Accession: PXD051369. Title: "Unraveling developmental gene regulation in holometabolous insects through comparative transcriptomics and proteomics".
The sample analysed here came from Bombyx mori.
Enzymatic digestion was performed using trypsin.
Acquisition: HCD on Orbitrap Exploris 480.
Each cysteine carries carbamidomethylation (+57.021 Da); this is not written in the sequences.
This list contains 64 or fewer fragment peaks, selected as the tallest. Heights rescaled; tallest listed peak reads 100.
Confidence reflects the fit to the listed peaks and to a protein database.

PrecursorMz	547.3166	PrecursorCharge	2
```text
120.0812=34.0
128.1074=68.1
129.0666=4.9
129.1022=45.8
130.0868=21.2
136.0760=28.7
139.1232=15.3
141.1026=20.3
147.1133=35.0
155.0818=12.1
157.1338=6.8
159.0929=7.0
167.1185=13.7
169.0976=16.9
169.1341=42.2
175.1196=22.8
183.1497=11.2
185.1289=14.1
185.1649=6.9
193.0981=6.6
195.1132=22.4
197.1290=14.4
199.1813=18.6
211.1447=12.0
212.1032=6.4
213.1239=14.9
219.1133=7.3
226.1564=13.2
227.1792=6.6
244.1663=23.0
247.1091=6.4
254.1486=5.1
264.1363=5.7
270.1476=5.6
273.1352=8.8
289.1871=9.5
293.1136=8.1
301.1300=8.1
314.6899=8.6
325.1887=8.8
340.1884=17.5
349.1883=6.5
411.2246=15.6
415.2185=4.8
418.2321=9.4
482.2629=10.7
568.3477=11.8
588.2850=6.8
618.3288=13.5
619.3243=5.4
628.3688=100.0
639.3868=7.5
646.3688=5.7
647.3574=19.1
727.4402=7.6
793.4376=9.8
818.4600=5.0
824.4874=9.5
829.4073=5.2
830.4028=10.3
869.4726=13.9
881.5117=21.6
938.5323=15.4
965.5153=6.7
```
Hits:
1. (+42.01)-LGGPVPLEAAK: 80%
Matched peaks:
147.1133  y1 +K
289.1871  y3 +AA
418.2321  y4 +E
628.3688  y6 +PL
314.6899  y6(2+)
727.4402  y7 +V
824.4874  y8 +P
881.5117  y9 +G
938.5323  y10 +G
213.1239  b2 +(+42.01)-LG
270.1476  b3 +G
129.1022  y1-H2O
130.0868  y1-NH3
195.1132  b2-H2O
349.1883  b4-H2O
128.1074  a1
185.1289  a2
212.1032  internal GGP
254.1486  internal GPV
340.1884  internal PLE
411.2246  internal PLEA
482.2629  internal PLEAA